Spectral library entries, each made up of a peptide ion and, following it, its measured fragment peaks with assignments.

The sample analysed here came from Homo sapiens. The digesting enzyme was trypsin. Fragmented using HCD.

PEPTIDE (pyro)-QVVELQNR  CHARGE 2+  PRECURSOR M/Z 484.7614
<pre>
100.11 Th, 91
101.07 Th, 36 immonium Q
102.06 Th, 37 immonium E
112.08 Th, 3
112.09 Th, 11 immonium R-NH3
115.02 Th, 4
116.07 Th, 11
120.08 Th, 34
121.07 Th, 4
127.09 Th, 5
129.07 Th, 10
129.10 Th, 28
130.05 Th, 11
130.09 Th, 15
131.08 Th, 3
131.12 Th, 4
133.04 Th, 22
136.08 Th, 14
141.07 Th, 3
143.12 Th, 4
147.08 Th, 4
147.11 Th, 26
158.09 Th, 15 y1-NH3
159.08 Th, 13
171.08 Th, 4
171.11 Th, 4
175.12 Th, 77 y1
181.10 Th, 6
183.08 Th, 4
183.11 Th, 36 a2
187.11 Th, 13
189.09 Th, 4
196.13 Th, 34
197.13 Th, 50
199.11 Th, 15
201.09 Th, 5
201.12 Th, 32
211.11 Th, 9 b2
215.14 Th, 6
218.11 Th, 72
225.12 Th, 22
229.08 Th, 4
229.10 Th, 4
229.12 Th, 43
232.07 Th, 3
234.14 Th, 9
240.10 Th, 5
240.13 Th, 4
241.08 Th, 10
242.15 Th, 11
246.13 Th, 10
246.16 Th, 30
246.18 Th, 18
250.09 Th, 12
255.11 Th, 3
258.11 Th, 12
263.10 Th, 17
272.13 Th, 20 y2-NH3
274.12 Th, 3
274.19 Th, 3
282.15 Th, 5
282.18 Th, 16 a3
284.13 Th, 3
289.16 Th, 41 y2
298.18 Th, 8
310.18 Th, 37 b3
329.14 Th, 4
353.18 Th, 22 internal-ELQ-H2O
359.24 Th, 18
369.22 Th, 11
371.19 Th, 3 internal-ELQ
373.25 Th, 12
383.16 Th, 4
400.19 Th, 22 y3-NH3
417.22 Th, 68 y3
432.25 Th, 3
439.21 Th, 4 b4
460.19 Th, 4
470.27 Th, 10
482.23 Th, 4
482.31 Th, 17
487.30 Th, 16
488.29 Th, 6
513.28 Th, 10 y4-NH3
530.30 Th, 100 y4
545.30 Th, 30
598.33 Th, 4
616.34 Th, 27
641.33 Th, 25 y5-H2O
642.32 Th, 16 y5-NH3
656.33 Th, 9
659.24 Th, 4
659.35 Th, 89 y5
666.35 Th, 3
673.36 Th, 34
705.36 Th, 3
727.39 Th, 3
744.38 Th, 3
758.41 Th, 10 y6
772.43 Th, 6
</pre>
Assignment confidence: 99%